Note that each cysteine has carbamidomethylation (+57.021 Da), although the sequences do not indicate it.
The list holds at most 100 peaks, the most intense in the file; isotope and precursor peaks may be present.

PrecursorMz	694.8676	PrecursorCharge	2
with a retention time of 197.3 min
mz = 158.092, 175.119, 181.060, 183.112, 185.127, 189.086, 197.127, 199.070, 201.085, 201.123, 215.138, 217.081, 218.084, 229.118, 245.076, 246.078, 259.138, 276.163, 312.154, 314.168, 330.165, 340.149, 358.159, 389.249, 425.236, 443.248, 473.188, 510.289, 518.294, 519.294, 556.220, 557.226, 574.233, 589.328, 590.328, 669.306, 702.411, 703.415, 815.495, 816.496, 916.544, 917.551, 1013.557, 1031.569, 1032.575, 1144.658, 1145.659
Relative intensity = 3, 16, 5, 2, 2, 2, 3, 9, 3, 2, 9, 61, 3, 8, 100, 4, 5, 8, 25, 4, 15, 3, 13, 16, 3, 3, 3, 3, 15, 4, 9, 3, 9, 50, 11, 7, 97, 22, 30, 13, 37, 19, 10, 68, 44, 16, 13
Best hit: DEIDTILAEITR
ID confidence: 0.99
Calculated mass: 1387.7195 Da; Backbone bonds with an ion: 10 of 11; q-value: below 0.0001; Protein match: Argininosuccinate lyase (argH, P50987); Residues: 128-139
Annotation:
y1 175.119
y2 276.163
y3 389.249
y4 518.294
y5 589.328
y6 702.411
y7 815.495
y8 916.544
y9 1031.569
y10 1144.658
b2 245.076
b3 358.159
b4 473.188
b5 574.233
y1-NH3 158.092
y2-NH3 259.138
y9-H2O 1013.557
b3-H2O 340.149
b5-H2O 556.220
b6-H2O 669.306
a2 217.081
a3 330.165
internal LA 185.127
internal TI-H2O 197.127
internal AE 201.085
internal ID-CO 201.123
internal TI 215.138
internal ID 229.118
internal LAE 314.168
internal IDTI 443.248
a2 13C 218.084
b2 13C 246.078
y4 13C 519.294
b5-H2O 13C 557.226
y5 13C 590.328
y6 13C 703.415
y7 13C 816.496
y8 13C 917.551
y9 13C 1032.575
y10 13C 1145.659

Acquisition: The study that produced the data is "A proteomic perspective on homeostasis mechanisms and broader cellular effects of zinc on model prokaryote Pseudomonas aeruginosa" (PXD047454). Sampled organism(s): Pseudomonas aeruginosa PAO1. Recorded for this sample: material: cells; medium: M9 minimal medium; time: 16 h (mid-log phase). The protein sample was treated with trypsin for digestion. What were the spectra measured on? Q Exactive.